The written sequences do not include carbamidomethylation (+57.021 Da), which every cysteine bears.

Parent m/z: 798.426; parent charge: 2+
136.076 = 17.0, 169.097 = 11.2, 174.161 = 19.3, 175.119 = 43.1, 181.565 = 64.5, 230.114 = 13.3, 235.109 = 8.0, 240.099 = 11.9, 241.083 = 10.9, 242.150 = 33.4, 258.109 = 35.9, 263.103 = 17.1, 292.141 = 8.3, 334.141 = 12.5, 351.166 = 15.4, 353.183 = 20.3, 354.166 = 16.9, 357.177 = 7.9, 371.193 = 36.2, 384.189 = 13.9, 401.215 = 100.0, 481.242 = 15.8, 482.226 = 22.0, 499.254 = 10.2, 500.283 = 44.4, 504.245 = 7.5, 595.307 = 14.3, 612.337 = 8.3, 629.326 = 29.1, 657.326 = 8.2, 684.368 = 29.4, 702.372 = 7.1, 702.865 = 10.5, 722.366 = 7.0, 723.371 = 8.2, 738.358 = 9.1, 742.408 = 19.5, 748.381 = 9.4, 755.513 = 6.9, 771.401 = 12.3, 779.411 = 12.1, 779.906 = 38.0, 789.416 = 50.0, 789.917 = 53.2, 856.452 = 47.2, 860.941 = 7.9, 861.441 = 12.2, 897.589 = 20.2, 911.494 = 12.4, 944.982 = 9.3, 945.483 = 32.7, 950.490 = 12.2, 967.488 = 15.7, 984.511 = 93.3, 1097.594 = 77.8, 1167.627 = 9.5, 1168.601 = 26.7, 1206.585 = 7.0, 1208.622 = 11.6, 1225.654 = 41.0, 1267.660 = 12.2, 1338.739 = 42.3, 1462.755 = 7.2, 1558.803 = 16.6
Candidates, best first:
  QELQIQNLEVPER - 99%
Mods: none; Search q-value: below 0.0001; From protein: Vacuolar transporter chaperone complex subunit 2 (VTC2, P43585); Location: 795-807; Organism: Saccharomyces cerevisiae; Observed mass: 1594.837 Da
Assigned peaks: y1 at 175.119; y3 at 401.215; y4 at 500.283; y5 at 629.326; y6 at 742.408; y7 at 856.452; y8 at 984.511; y9 at 1097.594; y10 at 1225.654; y11 at 1338.739; b2 at 258.109; b3 at 371.193; b4 at 499.254; b5 at 612.337; y3-NH3 at 384.189; y8-NH3 at 967.488; y10-NH3 at 1208.622; b2-H2O at 240.099; b2-NH3 at 241.083; b3-H2O at 353.183; b3-NH3 at 354.166; b4-H2O at 481.242; b4-NH3 at 482.226; b5-NH3 at 595.307; b6-NH3 at 723.371; b8-NH3 at 950.490; a2 at 230.114; precursor-H2O++ at 789.416; precursor-NH3++ at 789.917; int LQ at 242.150; int NLE at 357.177

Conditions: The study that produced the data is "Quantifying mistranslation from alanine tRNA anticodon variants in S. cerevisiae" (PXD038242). The material is from Saccharomyces cerevisiae. Experimental condition: material: cells; medium: medium lacking leucine and uracil. The proteins underwent trypsin digestion. MS2 spectra: HCD, acquired on Orbitrap Eclipse.